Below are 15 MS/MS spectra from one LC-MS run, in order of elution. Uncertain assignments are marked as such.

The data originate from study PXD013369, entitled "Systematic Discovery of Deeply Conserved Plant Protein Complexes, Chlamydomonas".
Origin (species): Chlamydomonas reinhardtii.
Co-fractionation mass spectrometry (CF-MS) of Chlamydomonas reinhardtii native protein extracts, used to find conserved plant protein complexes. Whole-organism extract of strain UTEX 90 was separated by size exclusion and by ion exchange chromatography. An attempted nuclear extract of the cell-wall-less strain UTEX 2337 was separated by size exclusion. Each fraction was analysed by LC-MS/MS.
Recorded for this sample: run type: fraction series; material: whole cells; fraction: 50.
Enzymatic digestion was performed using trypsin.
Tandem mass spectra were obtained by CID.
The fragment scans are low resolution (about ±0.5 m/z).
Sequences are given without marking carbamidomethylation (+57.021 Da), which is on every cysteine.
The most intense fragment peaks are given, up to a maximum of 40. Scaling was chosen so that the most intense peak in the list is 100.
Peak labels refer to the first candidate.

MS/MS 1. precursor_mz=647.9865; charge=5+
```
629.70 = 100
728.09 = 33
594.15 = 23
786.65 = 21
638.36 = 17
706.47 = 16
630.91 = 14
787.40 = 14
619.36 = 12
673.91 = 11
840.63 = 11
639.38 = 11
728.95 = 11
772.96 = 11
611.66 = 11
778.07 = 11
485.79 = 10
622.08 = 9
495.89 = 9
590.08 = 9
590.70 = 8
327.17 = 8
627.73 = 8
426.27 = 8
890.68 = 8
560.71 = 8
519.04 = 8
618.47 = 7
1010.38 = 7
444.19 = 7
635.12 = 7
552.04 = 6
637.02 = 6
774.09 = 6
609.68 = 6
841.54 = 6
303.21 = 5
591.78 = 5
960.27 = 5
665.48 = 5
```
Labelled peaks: 495.89 (y10++), 728.09 (y15++), 840.63 (y17++), 960.27 (y20++), 786.65 (y25+++), 778.07 (b18++), 890.68 (b20++), 1010.38 (b23++), 673.91 (b23+++), 594.15 (b20+++ or b14++)
Best candidate: AAAAKPAAPKPAAAKPAAPQPAAPKPAAPKPGPKK at M+2
Match confidence: leaning, 80%

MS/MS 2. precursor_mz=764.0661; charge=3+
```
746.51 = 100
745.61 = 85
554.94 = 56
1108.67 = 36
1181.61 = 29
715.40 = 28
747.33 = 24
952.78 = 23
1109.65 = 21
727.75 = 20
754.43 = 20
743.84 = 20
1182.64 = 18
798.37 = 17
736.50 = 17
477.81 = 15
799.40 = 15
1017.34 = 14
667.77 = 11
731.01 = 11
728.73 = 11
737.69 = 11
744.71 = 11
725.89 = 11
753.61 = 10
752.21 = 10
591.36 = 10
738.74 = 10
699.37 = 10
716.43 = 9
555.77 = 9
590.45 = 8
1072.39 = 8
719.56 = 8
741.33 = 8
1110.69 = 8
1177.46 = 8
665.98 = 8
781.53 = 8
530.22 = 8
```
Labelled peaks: 530.22 (y6), 715.40 (y8), 477.81 (y11++), 1108.67 (y13), 554.94 (y13++), 590.45 (y14++), 746.51 (y17++), 952.78 (y21++), 1017.34 (y22++), 798.37 (b7), 1181.61 (b11), 591.36 (b11++), 781.53 (b7-NH3), 1072.39 (b23++ or y23-H2O++), 716.43 (y8 isotope), 1109.65 (y13 isotope), 1182.64 (b11 isotope)
Best candidate: KQEPVTDPSQAPGPAAGKPAASGK at M+1
Match confidence: fairly confident, 90%
Explained intensity: 54%

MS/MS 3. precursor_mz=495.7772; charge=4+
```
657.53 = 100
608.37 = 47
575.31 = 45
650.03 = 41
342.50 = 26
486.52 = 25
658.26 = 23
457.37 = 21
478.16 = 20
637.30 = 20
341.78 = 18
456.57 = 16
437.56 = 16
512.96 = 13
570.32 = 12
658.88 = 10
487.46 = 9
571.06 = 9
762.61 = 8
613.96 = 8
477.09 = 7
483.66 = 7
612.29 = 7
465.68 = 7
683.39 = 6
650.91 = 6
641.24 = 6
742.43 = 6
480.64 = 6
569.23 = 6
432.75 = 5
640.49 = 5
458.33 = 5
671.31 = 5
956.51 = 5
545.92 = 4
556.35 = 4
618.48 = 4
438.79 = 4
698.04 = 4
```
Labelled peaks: 457.37 (y5), 341.78 (y7++), 512.96 (y10++), 342.50 (y10+++), 570.32 (y11++), 437.56 (y13+++), 575.31 (y17+++), 608.37 (y18+++), 637.30 (y19+++), 556.35 (b6), 671.31 (b7), 742.43 (b8), 956.51 (b10), 650.03 (b13++), 762.61 (b15++), 458.33 (y5 isotope)
Best candidate: ASVGLKDAVN[+0.9840]GREPKPAAAK
Match confidence: fairly confident, 85%
Precursor mass error: -0.1 ppm; Explained intensity: 49%

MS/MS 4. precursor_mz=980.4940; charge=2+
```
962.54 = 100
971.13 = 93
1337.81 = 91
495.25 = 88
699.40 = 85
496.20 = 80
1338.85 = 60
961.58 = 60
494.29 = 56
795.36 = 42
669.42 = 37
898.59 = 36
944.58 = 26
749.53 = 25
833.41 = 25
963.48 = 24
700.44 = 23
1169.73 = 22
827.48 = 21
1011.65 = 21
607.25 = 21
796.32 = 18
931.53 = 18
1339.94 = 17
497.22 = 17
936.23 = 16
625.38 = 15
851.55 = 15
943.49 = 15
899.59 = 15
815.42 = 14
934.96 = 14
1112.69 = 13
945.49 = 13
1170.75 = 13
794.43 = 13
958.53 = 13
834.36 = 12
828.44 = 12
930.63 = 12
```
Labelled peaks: 699.40 (y7), 827.48 (y8), 898.59 (y9), 1011.65 (y10), 1112.69 (y11), 1169.73 (y12), 1337.81 (y14), 669.42 (y14++), 749.53 (y15++), 971.13 (prec-H2O++), 700.44 (y7 isotope), 828.44 (y8 isotope), 899.59 (y9 isotope), 1170.75 (y12 isotope), 1338.85 (y14 isotope)
Best candidate: ECTACPAGTIAKPAALTAR at M+1
Match confidence: fairly confident, 90%
Explained intensity: 43%

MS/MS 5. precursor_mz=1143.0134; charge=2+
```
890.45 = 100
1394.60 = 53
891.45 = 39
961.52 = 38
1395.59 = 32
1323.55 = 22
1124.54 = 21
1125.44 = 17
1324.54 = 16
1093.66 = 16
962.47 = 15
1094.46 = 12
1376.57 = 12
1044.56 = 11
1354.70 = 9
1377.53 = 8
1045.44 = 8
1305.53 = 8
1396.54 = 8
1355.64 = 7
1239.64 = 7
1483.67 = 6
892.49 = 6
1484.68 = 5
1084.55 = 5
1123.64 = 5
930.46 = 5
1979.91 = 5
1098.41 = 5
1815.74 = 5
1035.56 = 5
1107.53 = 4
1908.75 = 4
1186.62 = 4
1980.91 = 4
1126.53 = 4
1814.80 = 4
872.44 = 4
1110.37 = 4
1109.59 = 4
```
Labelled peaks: 890.45 (y10), 961.52 (y11), 1124.54 (y12), 1239.64 (y13), 1354.70 (y14), 1483.67 (y15), 1814.80 (y18), 930.46 (b9), 1045.44 (b10), 1323.55 (b12), 1394.60 (b13), 1908.75 (b19), 1979.91 (b20), 872.44 (y10-H2O), 1107.53 (y12-NH3), 1305.53 (b12-H2O), 1376.57 (b13-H2O), 891.45 (y10 isotope), 962.47 (y11 isotope), 1125.44 (y12 isotope), 1324.54 (b12 isotope), 1355.64 (y14 isotope), 1377.53 (b13-H2O isotope), 1395.59 (b13 isotope), 1484.68 (y15 isotope), 1815.74 (y18 isotope), 1980.91 (b20 isotope)
Best candidate: AAVVESDEEDDYAPSTSAAAASK at M+1
Match confidence: fairly confident, 90%
Explained intensity: 84%

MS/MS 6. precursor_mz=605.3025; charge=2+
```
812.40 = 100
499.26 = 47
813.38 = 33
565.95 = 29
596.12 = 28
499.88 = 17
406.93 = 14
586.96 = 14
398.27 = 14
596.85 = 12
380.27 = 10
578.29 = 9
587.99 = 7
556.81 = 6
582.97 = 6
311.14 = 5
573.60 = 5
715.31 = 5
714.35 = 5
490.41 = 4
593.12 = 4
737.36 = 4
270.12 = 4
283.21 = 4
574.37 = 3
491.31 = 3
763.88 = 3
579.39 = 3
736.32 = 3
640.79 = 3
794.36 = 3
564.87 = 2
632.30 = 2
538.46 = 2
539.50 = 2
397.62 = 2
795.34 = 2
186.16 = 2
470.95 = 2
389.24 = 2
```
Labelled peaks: 491.31 (y4), 578.29 (y5), 715.31 (y6), 812.40 (y7), 406.93 (y7++), 499.26 (y9++), 556.81 (y10++), 270.12 (b3), 398.27 (b4), 632.30 (b6), 794.36 (y7-H2O), 380.27 (b4-H2O), 596.12 (prec-H2O++), 579.39 (y5 isotope), 813.38 (y7 isotope)
Best candidate: PDGKPHSTNTR
Match confidence: confident, 99%
Precursor mass error: +0.5 ppm; Explained intensity: 66%

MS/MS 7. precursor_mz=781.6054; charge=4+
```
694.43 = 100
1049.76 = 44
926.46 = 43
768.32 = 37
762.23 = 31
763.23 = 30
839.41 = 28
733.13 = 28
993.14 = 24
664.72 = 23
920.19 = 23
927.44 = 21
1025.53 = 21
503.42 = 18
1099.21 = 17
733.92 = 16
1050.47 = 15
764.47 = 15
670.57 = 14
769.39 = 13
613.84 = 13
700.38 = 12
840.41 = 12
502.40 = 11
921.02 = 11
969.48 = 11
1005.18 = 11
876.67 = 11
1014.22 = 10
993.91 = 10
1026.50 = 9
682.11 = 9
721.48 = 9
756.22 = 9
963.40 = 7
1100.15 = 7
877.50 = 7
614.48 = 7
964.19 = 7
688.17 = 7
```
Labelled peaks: 768.32 (y6), 839.41 (y7), 926.46 (y8), 1025.53 (y9), 682.11 (b12++), 876.67 (b15++), 613.84 (b16+++), 1014.22 (b18++), 1049.76 (b19++), 1099.21 (b20++), 993.14 (b27+++), 1005.18 (b18-H2O++), 762.23 (b21+++ or b13++), 920.19 (b16++ or b25+++), 769.39 (y6 isotope), 840.41 (y7 isotope), 927.44 (y8 isotope), 1026.50 (y9 isotope)
Best candidate: RGVDPTKDVACYCTQSSTAVSACNEFAK at M+1
Match confidence: fairly confident, 90%
Explained intensity: 50%

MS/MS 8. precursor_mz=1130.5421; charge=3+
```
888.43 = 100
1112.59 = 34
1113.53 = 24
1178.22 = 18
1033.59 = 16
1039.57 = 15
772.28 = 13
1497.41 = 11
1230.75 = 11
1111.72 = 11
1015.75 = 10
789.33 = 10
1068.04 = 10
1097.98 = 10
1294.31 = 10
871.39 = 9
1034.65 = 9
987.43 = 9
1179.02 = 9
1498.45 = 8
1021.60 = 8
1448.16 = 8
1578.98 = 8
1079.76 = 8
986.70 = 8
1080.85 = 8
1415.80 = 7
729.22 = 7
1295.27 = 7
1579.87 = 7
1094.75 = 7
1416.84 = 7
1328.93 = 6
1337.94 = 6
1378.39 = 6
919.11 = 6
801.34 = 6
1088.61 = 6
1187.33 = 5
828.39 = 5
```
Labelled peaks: 801.34 (y7), 1230.75 (y11), 1415.80 (y13), 1033.59 (b9), 987.43 (b20++), 1079.76 (b22++), 1187.33 (b24++), 1294.31 (b26++), 1337.94 (b27++), 1448.16 (b29++), 1497.41 (b30++), 1578.98 (b31++), 1112.59 (b10-H2O), 1328.93 (b27-H2O++), 1015.75 (y9 or b21++), 1178.22 (y24++ or b24-H2O++), 1034.65 (b9 isotope), 1113.53 (b10-H2O isotope), 1416.84 (y13 isotope)
Best candidate: LHTHMATLQPEEGAAGGAEAGQSQTLSGYVYGR at M+2
Match confidence: fairly confident, 90%
Explained intensity: 44%

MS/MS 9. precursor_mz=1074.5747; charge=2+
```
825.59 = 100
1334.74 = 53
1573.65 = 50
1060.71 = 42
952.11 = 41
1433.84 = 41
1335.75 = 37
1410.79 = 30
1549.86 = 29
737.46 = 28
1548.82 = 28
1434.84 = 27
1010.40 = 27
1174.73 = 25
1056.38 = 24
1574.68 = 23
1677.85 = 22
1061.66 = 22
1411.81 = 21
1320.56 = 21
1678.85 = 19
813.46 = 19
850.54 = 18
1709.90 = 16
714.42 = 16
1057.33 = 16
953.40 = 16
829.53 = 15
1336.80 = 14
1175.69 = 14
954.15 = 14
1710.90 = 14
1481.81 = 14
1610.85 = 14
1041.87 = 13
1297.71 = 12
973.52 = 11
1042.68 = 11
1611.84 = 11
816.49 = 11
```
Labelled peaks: 737.46 (y6), 850.54 (y7), 1060.71 (y9), 1174.73 (y10), 1334.74 (y11), 1433.84 (y12), 1548.82 (y13), 1677.85 (y14), 714.42 (b6), 813.46 (b7), 973.52 (b8), 1297.71 (b11), 1410.79 (b12), 1481.81 (b13), 1610.85 (b14), 1709.90 (b15), 1061.66 (y9 isotope), 1175.69 (y10 isotope), 1335.75 (y11 isotope), 1411.81 (b12 isotope), 1434.84 (y12 isotope), 1549.86 (y13 isotope), 1611.84 (b14 isotope), 1678.85 (y14 isotope), 1710.90 (b15 isotope)
Best candidate: LKEVEDVCNPIIAEVYKK at M+1
Match confidence: confident, 99%
Explained intensity: 60%

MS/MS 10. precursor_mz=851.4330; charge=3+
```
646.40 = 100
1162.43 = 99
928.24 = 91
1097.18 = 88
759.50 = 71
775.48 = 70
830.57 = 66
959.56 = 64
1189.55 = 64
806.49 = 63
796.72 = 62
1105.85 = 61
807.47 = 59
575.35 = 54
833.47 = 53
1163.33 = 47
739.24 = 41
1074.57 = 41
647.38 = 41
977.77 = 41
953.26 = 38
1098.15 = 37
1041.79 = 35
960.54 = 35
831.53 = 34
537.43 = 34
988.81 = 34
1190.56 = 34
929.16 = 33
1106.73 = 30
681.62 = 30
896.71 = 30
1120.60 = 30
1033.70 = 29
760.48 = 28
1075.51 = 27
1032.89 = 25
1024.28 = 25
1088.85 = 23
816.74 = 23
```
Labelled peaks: 575.35 (y5), 646.40 (y6), 759.50 (y7), 830.57 (y8), 959.56 (y9), 1074.57 (y10), 1189.55 (y11), 928.24 (y17++), 977.77 (y18++), 1041.79 (y19++), 1105.85 (y20++), 1162.43 (y21++), 833.47 (b7), 1120.60 (b10), 681.62 (b12++), 739.24 (b13++), 796.72 (b14++), 896.71 (b16++), 953.26 (b17++), 988.81 (b18++), 1024.28 (b19++), 1088.85 (b20++), 1032.89 (y19-H2O++ or y19-NH3++), 647.38 (y6 isotope), 760.48 (y7 isotope), 831.53 (y8 isotope), 960.54 (y9 isotope), 1075.51 (y10 isotope), 1190.56 (y11 isotope)
Best candidate: NLLQQVHGTEKLDDEALAAEAER at M+2
Match confidence: confident, 99%
Explained intensity: 73%

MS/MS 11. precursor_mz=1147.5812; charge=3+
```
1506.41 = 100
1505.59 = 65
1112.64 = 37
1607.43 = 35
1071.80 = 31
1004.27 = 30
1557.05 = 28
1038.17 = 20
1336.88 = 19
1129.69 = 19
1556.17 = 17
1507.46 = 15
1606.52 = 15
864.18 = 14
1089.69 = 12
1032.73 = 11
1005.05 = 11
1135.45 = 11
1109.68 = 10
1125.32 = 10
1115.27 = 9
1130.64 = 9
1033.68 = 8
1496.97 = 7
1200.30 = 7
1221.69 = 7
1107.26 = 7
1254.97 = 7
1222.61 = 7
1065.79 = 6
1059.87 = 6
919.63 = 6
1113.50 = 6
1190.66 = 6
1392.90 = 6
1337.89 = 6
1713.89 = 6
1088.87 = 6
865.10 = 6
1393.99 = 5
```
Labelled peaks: 1221.69 (y13), 864.18 (y18++), 1032.73 (y21++), 1254.97 (y25++), 1392.90 (y27++), 1505.59 (y29++), 1004.27 (y29+++), 1556.17 (y30++), 1606.52 (y31++), 1109.68 (b20++), 919.63 (y19-H2O++), 1222.61 (y13 isotope)
Best candidate: NLTTPQLYEMALAHEPGTHITSSGALATLSGEK at M+2
Match confidence: fairly confident, 90%
Explained intensity: 30%

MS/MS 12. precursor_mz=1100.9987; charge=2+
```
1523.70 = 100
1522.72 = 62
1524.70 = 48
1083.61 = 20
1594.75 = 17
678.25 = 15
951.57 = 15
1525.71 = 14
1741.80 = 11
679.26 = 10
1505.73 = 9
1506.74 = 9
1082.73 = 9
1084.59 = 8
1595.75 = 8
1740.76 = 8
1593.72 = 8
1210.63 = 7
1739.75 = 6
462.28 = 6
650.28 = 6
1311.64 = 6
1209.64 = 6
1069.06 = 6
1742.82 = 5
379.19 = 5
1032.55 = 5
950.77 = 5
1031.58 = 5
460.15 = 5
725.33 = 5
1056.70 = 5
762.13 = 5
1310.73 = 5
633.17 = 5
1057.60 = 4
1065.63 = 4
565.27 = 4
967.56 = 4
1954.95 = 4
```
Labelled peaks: 462.28 (y4), 967.56 (y8), 1209.64 (y11), 1310.73 (y12), 1522.72 (y14), 762.13 (y14++), 1593.72 (y15), 1740.76 (y16), 460.15 (b3), 678.25 (b5), 1505.73 (y14-NH3), 650.28 (a5), 1506.74 (y14-NH3 isotope)
Best candidate: IWCFAPDTNGANM[+15.9949]MIDVTK at M+1
Match confidence: doubtful, 35%
Lower-ranked matches: IWCFAPDTN[+0.9840]GANM[+15.9949]MIDVTK - doubtful, 30%; IWCFAPDTNGANMM[+15.9949]IDVTK at M+1 - doubtful, 25%

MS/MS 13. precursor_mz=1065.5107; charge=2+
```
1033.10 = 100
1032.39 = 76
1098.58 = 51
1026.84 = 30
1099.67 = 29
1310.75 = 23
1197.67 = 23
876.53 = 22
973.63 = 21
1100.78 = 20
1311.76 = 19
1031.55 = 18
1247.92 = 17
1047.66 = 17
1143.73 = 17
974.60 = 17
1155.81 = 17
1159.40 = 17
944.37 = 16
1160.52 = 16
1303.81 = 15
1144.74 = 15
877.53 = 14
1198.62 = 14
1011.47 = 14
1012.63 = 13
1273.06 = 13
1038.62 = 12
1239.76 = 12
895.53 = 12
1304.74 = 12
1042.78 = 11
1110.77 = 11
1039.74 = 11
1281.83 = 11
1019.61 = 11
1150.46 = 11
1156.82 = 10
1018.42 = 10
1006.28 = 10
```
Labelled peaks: 1011.47 (y9), 1098.58 (y10), 1197.67 (y11), 1310.75 (y12), 1031.55 (b9), 1099.67 (y10 isotope), 1198.62 (y11 isotope), 1311.76 (y12 isotope)
Best candidate: LEFQDGELVSFSEVVGMDK at M+1
Match confidence: fairly confident, 85%
Explained intensity: 24%

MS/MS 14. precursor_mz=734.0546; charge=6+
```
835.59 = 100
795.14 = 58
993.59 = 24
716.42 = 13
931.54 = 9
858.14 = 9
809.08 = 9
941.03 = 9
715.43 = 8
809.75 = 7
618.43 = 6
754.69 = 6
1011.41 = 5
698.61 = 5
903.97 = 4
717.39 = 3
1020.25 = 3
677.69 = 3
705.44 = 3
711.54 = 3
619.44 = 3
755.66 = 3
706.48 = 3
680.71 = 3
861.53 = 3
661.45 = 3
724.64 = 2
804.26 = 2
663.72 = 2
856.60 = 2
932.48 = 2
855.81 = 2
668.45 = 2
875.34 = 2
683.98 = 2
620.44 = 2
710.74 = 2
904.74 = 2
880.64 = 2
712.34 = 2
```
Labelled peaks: 993.59 (b26+++)
Best candidate: LLMAPIFDLANHDRDCLHLLGPYDVSDFLTFLAGAPLKK at M+2
Match confidence: tentative, 45%

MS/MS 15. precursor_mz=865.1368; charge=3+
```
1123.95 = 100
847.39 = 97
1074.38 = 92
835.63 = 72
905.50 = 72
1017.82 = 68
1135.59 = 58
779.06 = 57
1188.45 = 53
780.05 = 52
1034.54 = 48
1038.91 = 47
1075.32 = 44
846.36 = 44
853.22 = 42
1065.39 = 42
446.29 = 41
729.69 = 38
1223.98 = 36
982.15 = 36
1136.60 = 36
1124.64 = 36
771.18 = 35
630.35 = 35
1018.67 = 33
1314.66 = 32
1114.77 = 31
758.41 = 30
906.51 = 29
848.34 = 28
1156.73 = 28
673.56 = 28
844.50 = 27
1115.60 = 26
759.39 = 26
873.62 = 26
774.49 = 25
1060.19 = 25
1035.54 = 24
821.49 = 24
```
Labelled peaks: 446.29 (y4), 630.35 (y6), 758.41 (y7), 905.50 (y8), 1034.54 (y9), 1135.59 (y10), 729.69 (b14++), 844.50 (b16++), 982.15 (b18++), 1017.82 (b19++), 1074.38 (b20++), 1123.95 (b21++), 1188.45 (b22++), 1223.98 (b23++), 774.49 (a8), 906.51 (y8 isotope), 1035.54 (y9 isotope), 1136.60 (y10 isotope)
Best candidate: AFGLANIDKLTEALTEFQAIVEAK at M+1
Match confidence: fairly confident, 90%
Explained intensity: 49%